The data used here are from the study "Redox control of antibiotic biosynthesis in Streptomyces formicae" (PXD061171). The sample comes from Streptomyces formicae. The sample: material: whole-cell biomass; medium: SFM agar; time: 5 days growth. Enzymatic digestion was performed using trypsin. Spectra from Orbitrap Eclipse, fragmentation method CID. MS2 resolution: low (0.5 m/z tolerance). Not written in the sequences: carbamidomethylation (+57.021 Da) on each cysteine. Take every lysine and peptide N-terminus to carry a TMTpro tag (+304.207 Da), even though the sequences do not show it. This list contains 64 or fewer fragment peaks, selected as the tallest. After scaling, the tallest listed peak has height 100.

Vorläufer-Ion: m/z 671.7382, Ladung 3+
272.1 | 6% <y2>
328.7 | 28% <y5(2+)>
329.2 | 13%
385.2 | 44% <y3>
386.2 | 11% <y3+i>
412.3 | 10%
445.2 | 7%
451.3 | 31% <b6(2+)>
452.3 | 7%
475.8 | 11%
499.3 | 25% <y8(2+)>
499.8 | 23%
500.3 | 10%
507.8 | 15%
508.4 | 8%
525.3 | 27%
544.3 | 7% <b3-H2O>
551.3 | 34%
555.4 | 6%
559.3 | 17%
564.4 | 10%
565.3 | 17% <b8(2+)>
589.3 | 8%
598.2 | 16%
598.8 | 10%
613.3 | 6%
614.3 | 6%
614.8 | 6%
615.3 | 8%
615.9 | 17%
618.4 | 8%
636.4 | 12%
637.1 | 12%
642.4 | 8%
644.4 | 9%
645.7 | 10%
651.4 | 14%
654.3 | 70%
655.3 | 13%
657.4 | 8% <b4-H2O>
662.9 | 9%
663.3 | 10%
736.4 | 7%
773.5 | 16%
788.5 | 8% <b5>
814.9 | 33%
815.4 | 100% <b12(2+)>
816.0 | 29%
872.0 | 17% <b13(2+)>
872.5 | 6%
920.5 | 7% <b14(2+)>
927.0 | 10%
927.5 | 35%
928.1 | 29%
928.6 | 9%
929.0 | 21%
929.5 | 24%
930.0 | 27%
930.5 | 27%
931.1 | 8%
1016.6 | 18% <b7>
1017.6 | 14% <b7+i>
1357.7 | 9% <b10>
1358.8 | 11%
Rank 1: LGSLLLDLLDRDLPR
Est. probability: 0.99
Elemental formula: C84[13C]7H158N22[15N]2O26; Explained intensity: 32%; Bonds covered: 8 of 14; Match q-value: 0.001; Neutral mass: 2012.193 Da